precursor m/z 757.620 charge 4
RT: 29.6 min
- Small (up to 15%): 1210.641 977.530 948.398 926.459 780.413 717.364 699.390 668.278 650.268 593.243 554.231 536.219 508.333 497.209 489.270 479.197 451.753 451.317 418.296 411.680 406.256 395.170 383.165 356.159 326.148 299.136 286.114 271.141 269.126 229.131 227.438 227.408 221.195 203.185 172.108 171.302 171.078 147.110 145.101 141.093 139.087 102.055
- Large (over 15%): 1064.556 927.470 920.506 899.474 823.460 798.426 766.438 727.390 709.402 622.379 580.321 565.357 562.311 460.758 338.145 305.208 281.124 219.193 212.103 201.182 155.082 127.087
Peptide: [iTRAQ8plex]-TSSFAEPGGGGGGGGGGPGGSASGPGGSGGGK[iTRAQ8plex]
Match confidence: 99%
PTMs: an iTRAQ 8-plex tag on the N-terminus and an iTRAQ 8-plex tag on K32; Formula: C110[13C]14H195N39[15N]2O47; Calculated monoisotopic mass: 3026.4539 Da; Explained intensity: 68%; Cleavages seen: 16 of 31; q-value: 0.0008; Species: Capra hircus; Neutral mass: 3026.451 Da; Order not fixed by the main ion series: P7-G17, P18-A22
Ion assignments: {"102.055": "imm(E)", "127.087": "internal PG-CO", "155.082": "internal PG", "212.103": "internal PGG", "269.126": "internal PGGG", "299.136": "internal PGGS", "305.208": "whole tag", "383.165": "internal PGGGGG", "406.256": "b1", "451.317": "y1", "451.753": "y8-H2O²⁺", "460.758": "y8²⁺", "489.270": "y9²⁺", "508.333": "y2", "562.311": "b3-H2O", "565.357": "y3", "580.321": "b3", "622.379": "y4", "699.390": "a4", "709.402": "y5", "717.364": "y15²⁺", "727.390": "b4", "766.438": "y6", "780.413": "b5-H2O", "798.426": "b5", "823.460": "y7", "899.474": "a6", "920.506": "y8", "927.470": "b6", "977.530": "y9", "1064.556": "y10"}

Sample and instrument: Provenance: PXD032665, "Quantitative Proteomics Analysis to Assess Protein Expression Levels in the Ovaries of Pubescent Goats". The sample was taken from Capra hircus. Conditions of this sample: strain: Anhui white goat; material: ovary; itraq mix: prepubertal and pubertal ovaries. The protease here was trypsin. Mass spectrometer used: Q Exactive HF.